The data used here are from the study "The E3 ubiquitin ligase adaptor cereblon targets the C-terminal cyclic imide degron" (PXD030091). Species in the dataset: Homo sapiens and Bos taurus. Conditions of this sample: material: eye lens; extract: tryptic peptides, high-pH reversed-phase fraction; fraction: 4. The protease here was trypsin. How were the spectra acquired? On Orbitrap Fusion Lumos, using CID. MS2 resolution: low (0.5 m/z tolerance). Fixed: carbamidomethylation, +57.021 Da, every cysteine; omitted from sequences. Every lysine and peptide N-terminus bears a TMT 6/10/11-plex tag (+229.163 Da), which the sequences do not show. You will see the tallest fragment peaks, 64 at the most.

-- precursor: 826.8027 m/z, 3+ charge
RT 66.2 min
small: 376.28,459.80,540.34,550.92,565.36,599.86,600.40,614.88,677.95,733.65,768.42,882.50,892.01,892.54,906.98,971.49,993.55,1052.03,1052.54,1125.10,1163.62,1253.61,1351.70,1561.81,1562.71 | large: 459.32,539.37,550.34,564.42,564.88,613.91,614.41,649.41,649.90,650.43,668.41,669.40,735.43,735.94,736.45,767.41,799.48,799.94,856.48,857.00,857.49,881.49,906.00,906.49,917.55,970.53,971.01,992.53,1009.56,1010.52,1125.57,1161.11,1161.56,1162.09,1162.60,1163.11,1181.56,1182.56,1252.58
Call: GCLKPIVAGDQNVEYK
P(correct): 99%
Could also be: none in contention
PTMs: only the fixed ones
Calculated monoisotopic mass: 2477.3921 Da
Error: -2.3 ppm
Explained intensity: 53%
Cleavages seen: 11 of 15
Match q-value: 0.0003
Protein match: Four and a half LIM domains 1 (FHL1, A0A3Q1LZP8)
Taxon: Bos taurus
Observed mass: 2477.386 Da
Stretches of unproven order: G1-K4, P5-I6
Peak annotations:
376.28: y1+
459.32: b4++
539.37: y2+
540.34: y2+ isotope
564.42: b6++
613.91: b7++
649.41: b8++
668.41: y3+
669.40: y3+ isotope
677.95: b9++
735.43: b10++
767.41: y4+
768.42: y4+ isotope
799.94: b11++
856.48: b12++
881.49: y5+
882.50: y5+ isotope
906.49: b13++
917.55: b4+
971.01: b14++
992.53: y6-NH3+
993.55: y6-NH3+ isotope
1009.56: y6+
1010.52: y6+ isotope
1052.54: b15++
1181.56: y8+
1182.56: y8+ isotope
1252.58: y9+
1253.61: y9+ isotope
1351.70: y10+
1561.81: y12+